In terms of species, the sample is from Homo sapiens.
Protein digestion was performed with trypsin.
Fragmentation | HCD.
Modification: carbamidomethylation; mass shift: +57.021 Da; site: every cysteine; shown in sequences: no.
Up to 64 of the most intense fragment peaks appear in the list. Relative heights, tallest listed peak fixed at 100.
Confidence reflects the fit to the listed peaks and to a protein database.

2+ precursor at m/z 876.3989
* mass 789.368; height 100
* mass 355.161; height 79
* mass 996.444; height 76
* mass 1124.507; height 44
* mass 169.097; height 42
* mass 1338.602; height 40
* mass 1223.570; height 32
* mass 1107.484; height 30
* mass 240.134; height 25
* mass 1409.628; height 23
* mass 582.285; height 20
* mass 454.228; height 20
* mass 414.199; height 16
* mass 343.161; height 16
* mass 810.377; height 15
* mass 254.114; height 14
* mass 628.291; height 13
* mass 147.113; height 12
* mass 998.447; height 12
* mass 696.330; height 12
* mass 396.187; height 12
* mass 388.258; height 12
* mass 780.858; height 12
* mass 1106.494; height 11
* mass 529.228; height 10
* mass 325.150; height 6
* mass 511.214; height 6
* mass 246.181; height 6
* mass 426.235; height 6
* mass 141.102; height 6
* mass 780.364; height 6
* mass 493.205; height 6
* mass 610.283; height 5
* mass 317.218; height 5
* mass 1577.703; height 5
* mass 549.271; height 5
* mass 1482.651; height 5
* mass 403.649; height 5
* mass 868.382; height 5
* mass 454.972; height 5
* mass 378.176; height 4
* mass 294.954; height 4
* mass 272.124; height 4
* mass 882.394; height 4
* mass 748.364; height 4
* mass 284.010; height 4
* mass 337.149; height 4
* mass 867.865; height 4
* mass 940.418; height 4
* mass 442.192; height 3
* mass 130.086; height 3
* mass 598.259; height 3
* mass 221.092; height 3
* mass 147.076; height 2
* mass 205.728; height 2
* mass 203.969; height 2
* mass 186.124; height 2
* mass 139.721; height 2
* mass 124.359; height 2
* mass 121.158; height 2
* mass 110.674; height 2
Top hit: SSPAADVQGEN[+0.9840]FCAAVK
P(correct): 99%
Runners-up: nothing close
Precursor mass error: +0.0 ppm
Intensity explained: 86%
Cleavages seen: 12 of 16
Protein: Leukocyte immunoglobulin-like receptor subfamily B member 4 (LILRB4, Q8NHJ6)
Taxon: Homo sapiens
Measured neutral mass: 1750.783 Da
Residues the ladder does not order: G9-E10, N11-C13
Marked peaks:
* mass 789.368; height 100; annotation y15^2
* mass 355.161; height 79; annotation internal PAAD
* mass 996.444; height 76; annotation y9
* mass 1124.507; height 44; annotation y10
* mass 169.097; height 42; annotation internal PA
* mass 1338.602; height 40; annotation y12
* mass 1223.570; height 32; annotation y11
* mass 1107.484; height 30; annotation y10-NH3
* mass 240.134; height 25; annotation internal PAA
* mass 1409.628; height 23; annotation y13
* mass 582.285; height 20; annotation internal PAADVQ
* mass 454.228; height 20; annotation internal PAADV
* mass 414.199; height 16; annotation b5
* mass 343.161; height 16; annotation b4
* mass 810.377; height 15; annotation y7
* mass 254.114; height 14; annotation b3-H2O
* mass 628.291; height 13; annotation b7
* mass 147.113; height 12; annotation y1
* mass 998.447; height 12; annotation none
* mass 696.330; height 12; annotation none
* mass 396.187; height 12; annotation b5-H2O
* mass 388.258; height 12; annotation y4
* mass 780.858; height 12; annotation y15-NH3^2
* mass 1106.494; height 11; annotation y10-H2O
* mass 529.228; height 10; annotation b6
* mass 325.150; height 6; annotation b4-H2O
* mass 511.214; height 6; annotation b6-H2O
* mass 246.181; height 6; annotation y2
* mass 426.235; height 6; annotation none
* mass 141.102; height 6; annotation internal PA-CO
* mass 780.364; height 6; annotation y15-H2O^2
* mass 493.205; height 6; annotation none
* mass 610.283; height 5; annotation b7-H2O
* mass 317.218; height 5; annotation y3
* mass 1577.703; height 5; annotation none
* mass 549.271; height 5; annotation none
* mass 1482.651; height 5; annotation none
* mass 403.649; height 5; annotation none
* mass 868.382; height 5; annotation none
* mass 454.972; height 5; annotation none
* mass 378.176; height 4; annotation none
* mass 294.954; height 4; annotation none
* mass 272.124; height 4; annotation b3
* mass 882.394; height 4; annotation none
* mass 748.364; height 4; annotation none
* mass 284.010; height 4; annotation none
* mass 337.149; height 4; annotation none
* mass 867.865; height 4; annotation none
* mass 940.418; height 4; annotation none
* mass 442.192; height 3; annotation none
* mass 130.086; height 3; annotation y1-NH3
* mass 598.259; height 3; annotation none
* mass 221.092; height 3; annotation none
* mass 147.076; height 2; annotation a2
* mass 205.728; height 2; annotation none
* mass 203.969; height 2; annotation none
* mass 186.124; height 2; annotation none
* mass 139.721; height 2; annotation none
* mass 124.359; height 2; annotation none
* mass 121.158; height 2; annotation none
* mass 110.674; height 2; annotation none